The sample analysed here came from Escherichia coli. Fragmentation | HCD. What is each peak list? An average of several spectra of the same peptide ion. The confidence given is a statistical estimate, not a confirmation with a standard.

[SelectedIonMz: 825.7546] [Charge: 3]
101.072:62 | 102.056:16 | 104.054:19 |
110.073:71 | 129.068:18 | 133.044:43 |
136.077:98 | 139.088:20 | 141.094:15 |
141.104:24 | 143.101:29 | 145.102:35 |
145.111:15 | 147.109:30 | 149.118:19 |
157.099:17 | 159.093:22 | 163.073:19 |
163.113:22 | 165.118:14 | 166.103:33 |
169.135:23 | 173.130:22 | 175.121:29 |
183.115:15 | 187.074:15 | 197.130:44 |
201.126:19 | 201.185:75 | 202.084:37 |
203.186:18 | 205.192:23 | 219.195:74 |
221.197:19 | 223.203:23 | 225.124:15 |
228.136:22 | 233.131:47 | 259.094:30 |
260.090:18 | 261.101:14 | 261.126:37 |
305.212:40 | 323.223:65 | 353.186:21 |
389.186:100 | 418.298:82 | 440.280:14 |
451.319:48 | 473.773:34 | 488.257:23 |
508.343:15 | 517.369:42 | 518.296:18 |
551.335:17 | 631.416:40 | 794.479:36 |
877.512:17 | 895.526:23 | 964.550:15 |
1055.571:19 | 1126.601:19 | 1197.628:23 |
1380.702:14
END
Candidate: [iTRAQ8plex]-IVGGYTC[Carbamidomethyl]AANSIPYQVSLNSG (prob. 0.90)
Peak identities: y2 163.073, b1 418.298, b2 517.369, b4 631.416, b5 794.479, b6 895.526, b7 1055.571, b8 1126.601, b9 1197.628, y3-NH3 260.090, b6-H2O 877.512, b11-H2O 1380.702, int. PYQ 389.186, int. PYQV 488.257, immonium Q 101.072, immonium C(cam) 133.044, immonium Y 136.077, whole tag 305.212